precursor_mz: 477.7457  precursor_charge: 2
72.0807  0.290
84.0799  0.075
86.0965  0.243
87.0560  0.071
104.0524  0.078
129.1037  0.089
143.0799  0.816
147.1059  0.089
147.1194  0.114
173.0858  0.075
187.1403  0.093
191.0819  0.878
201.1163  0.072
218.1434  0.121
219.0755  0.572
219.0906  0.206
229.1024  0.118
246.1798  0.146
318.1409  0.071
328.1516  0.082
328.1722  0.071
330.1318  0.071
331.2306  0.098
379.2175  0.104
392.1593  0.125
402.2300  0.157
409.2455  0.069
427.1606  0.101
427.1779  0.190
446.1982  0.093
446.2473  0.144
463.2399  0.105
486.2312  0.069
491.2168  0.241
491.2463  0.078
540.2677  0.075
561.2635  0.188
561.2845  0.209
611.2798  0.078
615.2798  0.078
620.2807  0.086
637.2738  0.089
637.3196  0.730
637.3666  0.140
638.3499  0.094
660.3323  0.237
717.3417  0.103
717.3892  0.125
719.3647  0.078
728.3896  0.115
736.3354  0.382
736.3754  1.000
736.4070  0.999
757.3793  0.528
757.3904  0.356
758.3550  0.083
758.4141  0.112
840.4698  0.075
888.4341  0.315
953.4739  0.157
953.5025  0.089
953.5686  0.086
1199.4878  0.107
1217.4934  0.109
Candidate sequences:
- SMVNNYVK (99%)
Mods: none | Chemical formula: C41H67N11O13S | Theoretical neutral mass: 953.4641 Da | Share of listed intensity explained: 36% | Bonds covered: 5 of 7 | Protein: DUF1836 domain-containing protein (Lreu_1758, A5VMC3) | Organism: Limosilactobacillus reuteri | Neutral mass: 953.477 Da | Order not shown by the fragments: S1-M2
Labelled peaks:
72.0807  0.290 immonium V
84.0799  0.075 immonium K-NH3
86.0965  0.243 n/a
87.0560  0.071 immonium N
104.0524  0.078 immonium M
129.1037  0.089 y1-H2O
143.0799  0.816 n/a
147.1059  0.089 y1
147.1194  0.114 n/a
173.0858  0.075 n/a
187.1403  0.093 n/a
191.0819  0.878 a2
201.1163  0.072 n/a
218.1434  0.121 n/a
219.0755  0.572 b2
219.0906  0.206 n/a
229.1024  0.118 n/a
246.1798  0.146 y2
318.1409  0.071 b3
328.1516  0.082 n/a
328.1722  0.071 n/a
330.1318  0.071 n/a
331.2306  0.098 n/a
379.2175  0.104 n/a
392.1593  0.125 n/a
402.2300  0.157 n/a
409.2455  0.069 y3
427.1606  0.101 n/a
427.1779  0.190 n/a
446.1982  0.093 n/a
446.2473  0.144 n/a
463.2399  0.105 n/a
486.2312  0.069 n/a
491.2168  0.241 int VNNY
491.2463  0.078 n/a
540.2677  0.075 n/a
561.2635  0.188 n/a
561.2845  0.209 n/a
611.2798  0.078 n/a
615.2798  0.078 n/a
620.2807  0.086 y5-NH3
637.2738  0.089 n/a
637.3196  0.730 y5
637.3666  0.140 n/a
638.3499  0.094 n/a
660.3323  0.237 n/a
717.3417  0.103 n/a
717.3892  0.125 n/a
719.3647  0.078 y6-NH3
728.3896  0.115 n/a
736.3354  0.382 n/a
736.3754  1.000 n/a
736.4070  0.999 y6
757.3793  0.528 n/a
757.3904  0.356 n/a
758.3550  0.083 n/a
758.4141  0.112 n/a
840.4698  0.075 n/a
888.4341  0.315 n/a
953.4739  0.157 n/a
953.5025  0.089 n/a
953.5686  0.086 n/a
1199.4878  0.107 n/a
1217.4934  0.109 n/a

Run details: Cells removed by repeated centrifugation and 0.45 µm filtration; vesicles pelleted by ultracentrifugation. Pellets lysed by pressure in n-propanol/ammonium bicarbonate; pressure-cycling trypsin digestion; C18 nano-LC 180 min gradient, TripleTOF 5600 data-dependent MS/MS. Conditions of this sample: organism: Lactobacillus reuteri; strain: ATCC 23272; material: cell pellet; time: 60 h growth; medium: MRS broth, anaerobic. enzyme=trypsin. MS used: TripleTOF 5600.